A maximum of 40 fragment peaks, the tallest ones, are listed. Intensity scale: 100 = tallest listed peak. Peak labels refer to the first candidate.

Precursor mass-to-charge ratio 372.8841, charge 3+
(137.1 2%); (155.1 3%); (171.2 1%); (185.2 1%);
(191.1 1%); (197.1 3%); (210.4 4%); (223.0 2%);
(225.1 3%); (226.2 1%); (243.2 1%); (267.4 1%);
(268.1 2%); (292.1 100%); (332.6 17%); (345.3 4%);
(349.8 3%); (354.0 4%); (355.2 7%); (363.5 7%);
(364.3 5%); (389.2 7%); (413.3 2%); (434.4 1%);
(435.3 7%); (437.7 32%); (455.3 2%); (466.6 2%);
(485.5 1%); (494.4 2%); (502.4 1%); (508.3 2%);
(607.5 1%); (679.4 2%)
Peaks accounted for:
m/z 225.1: b(2)-H2O
m/z 268.1: y(4)^2+
m/z 292.1: b(5)^2+
m/z 332.6: y(5)^2+
m/z 389.2: y(6)^2+
m/z 435.3: b(4)-H2O
m/z 437.7: y(7)^2+
Proposed peptides: {"ELPIEDVK(+8)R(+10)": "almost certain, 99%"}
Calculated monoisotopic mass: 1115.6305 Da
Intensity explained: 72%
Backbone bonds with an ion: 4 of 8
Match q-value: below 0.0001
Precursor neutral mass: 1115.630 Da

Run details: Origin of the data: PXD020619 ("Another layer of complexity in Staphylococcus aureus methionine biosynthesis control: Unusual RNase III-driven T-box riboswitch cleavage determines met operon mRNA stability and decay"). Sample species: Staphylococcus aureus subsp. aureus str. Newman. Sample conditions: strain: Newman; material: cells; medium: chemically defined medium without methionine; treatment: methionine addition after methionine deprivation; dose: 10 mM methionine. Proteins were cut into peptides with trypsin. Fragment m/z values are accurate only to about 0.5.